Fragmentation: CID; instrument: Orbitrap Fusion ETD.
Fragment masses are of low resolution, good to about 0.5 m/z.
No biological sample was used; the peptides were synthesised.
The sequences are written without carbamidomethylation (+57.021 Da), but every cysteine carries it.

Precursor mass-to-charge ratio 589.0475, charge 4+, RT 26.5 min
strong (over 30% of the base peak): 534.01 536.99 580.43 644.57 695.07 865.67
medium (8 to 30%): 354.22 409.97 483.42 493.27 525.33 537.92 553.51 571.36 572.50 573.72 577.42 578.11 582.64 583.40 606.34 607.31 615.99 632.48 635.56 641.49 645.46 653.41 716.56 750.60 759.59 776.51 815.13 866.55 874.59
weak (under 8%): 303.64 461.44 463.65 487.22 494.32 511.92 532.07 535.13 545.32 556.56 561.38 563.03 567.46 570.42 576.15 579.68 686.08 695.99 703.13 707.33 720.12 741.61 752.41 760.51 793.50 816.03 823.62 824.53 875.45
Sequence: HNQIITEETGSAVEPSDEIKR, probability 99%
Modified residues: none; Elemental formula: C98H161N29O38; Mass error: +2.2 ppm; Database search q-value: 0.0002; Neutral mass: 2352.161 Da; Residues the ladder does not order: H1-I4, S11-A12, V13-D17, E18-R21
What each peak is: {"b6^2+": 354.22, "b8^2+": 483.42, "b4": 493.27, "b4 isotope": 494.32, "b9^2+": 534.01, "y9^2+": 536.99, "y4": 545.32, "b10-H2O^2+": 553.51, "b5": 606.34, "b5 isotope": 607.31, "y11^2+": 615.99, "b12-H2O^2+": 632.48, "b12^2+": 641.49, "y12^2+": 644.57, "y13^2+": 695.07, "b6": 707.33, "y14^2+": 759.59, "y16^2+": 874.59}